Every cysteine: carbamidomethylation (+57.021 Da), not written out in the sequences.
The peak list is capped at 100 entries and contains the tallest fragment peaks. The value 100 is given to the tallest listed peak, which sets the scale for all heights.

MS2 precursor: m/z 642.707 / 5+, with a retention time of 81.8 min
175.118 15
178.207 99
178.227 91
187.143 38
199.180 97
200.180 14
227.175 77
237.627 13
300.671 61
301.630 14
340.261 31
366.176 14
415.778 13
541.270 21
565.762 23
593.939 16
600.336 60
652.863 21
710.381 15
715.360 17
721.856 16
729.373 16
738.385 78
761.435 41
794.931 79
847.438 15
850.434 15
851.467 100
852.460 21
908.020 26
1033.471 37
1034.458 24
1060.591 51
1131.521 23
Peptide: DLHMMK(+114.04)YPPSATTLHFEFYADPGAEVK
Confidence: 60%
Neutral mass: 3208.499 Da
Ions assigned:
- 600.336: y6
- 300.671: y6++
- 715.360: y7
- 366.176: b3
- 1033.471: b7
- 565.762: b8++

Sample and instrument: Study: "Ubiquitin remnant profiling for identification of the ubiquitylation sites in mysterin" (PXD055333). Sample: Homo sapiens. Recorded for this sample: strain: HEK293T; material: cells; genotype: mysterin ATPase mutant (K2426A/K2775A) overexpression; extract: K-ε-GG ubiquitin remnant peptide enrichment. Cleavage enzyme: trypsin. Instrument: Orbitrap Fusion Lumos, HCD.